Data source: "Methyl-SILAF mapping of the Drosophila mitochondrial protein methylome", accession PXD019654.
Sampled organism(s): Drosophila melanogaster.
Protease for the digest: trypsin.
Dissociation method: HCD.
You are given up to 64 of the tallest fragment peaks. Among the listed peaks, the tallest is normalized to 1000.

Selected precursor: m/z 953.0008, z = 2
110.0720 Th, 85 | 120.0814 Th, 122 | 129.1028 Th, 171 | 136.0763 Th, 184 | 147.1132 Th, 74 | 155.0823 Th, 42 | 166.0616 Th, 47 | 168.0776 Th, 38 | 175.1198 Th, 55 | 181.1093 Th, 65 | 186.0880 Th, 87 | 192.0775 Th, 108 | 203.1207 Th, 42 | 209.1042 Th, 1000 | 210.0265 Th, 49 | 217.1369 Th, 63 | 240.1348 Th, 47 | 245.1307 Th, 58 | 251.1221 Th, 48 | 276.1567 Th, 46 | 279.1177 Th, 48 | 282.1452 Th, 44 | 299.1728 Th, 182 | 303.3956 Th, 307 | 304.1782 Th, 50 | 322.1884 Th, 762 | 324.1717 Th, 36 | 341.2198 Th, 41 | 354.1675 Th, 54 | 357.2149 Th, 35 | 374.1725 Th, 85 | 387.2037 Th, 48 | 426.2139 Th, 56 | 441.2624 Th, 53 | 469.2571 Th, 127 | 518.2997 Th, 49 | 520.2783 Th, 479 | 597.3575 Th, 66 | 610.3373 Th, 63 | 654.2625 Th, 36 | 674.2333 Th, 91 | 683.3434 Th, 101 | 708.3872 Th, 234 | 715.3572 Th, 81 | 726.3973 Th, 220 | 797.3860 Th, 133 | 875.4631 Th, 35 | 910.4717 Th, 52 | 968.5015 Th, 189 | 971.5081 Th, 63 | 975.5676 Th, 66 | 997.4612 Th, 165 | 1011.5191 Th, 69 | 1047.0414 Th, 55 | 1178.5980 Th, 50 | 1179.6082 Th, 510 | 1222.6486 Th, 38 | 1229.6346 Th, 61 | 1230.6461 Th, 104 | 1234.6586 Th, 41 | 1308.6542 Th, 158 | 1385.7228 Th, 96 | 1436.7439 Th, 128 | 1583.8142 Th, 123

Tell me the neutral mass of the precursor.
Applying (m/z − 1.00728) × 2 yields 1903.987 Da.

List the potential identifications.
AHIFKEPATINYPFEK 99%

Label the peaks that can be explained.
mz,ion
110.0720,immonium H
120.0814,immonium F
129.1028,y1-18
136.0763,immonium Y
147.1132,y1
181.1093,a2
209.1042,b2
245.1307,internal PF
276.1567,y2
304.1782,b3-18
322.1884,b3
374.1725,internal PFE
441.2624,a4
469.2571,b4
518.2997,internal IFKE
520.2783,y4
597.3575,b5
683.3434,y5
708.3872,b6-18
726.3973,b6
797.3860,y6
910.4717,y7
1011.5191,y8
1179.6082,y10
1308.6542,y11
1385.7228,b12
1436.7439,y12
1583.8142,y13

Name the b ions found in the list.
b2, b3, b4, b5, b6 and b12.

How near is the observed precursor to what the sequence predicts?
Theory gives m/z 952.9989; the error is then +2.0 ppm.

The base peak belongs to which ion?
m/z 209.1042 is b2: the first 2 residues (AH), charge 1+.